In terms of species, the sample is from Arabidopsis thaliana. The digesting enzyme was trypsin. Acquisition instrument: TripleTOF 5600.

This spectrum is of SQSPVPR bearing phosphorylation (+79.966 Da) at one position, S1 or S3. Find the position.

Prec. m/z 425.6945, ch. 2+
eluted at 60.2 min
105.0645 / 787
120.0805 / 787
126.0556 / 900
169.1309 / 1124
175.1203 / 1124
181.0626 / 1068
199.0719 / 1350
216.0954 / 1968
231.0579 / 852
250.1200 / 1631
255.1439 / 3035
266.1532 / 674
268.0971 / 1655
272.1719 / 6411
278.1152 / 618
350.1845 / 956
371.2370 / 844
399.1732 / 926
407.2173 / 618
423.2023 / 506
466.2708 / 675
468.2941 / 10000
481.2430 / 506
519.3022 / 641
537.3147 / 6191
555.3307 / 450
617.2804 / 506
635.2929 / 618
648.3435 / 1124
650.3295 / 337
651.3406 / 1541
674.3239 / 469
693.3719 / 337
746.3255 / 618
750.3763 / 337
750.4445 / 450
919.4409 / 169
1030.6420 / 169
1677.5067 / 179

The modification resides on S3; written in full, SQS(+79.97)PVPR. For b2 at 216.0954 and y5 at 635.2929, S3 gives a match and placement on S1 gives none.

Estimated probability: 0.99
Matched peaks: 175.1203 y1 | 199.0719 b2-NH3 | 216.0954 b2 | 255.1439 y2-NH3 | 272.1719 y2 | 371.2370 y3 | 468.2941 y4 | 481.2430 b5-H3PO4 | 537.3147 y5-H3PO4 | 617.2804 y5-H2O | 635.2929 y5 | 746.3255 y6-NH3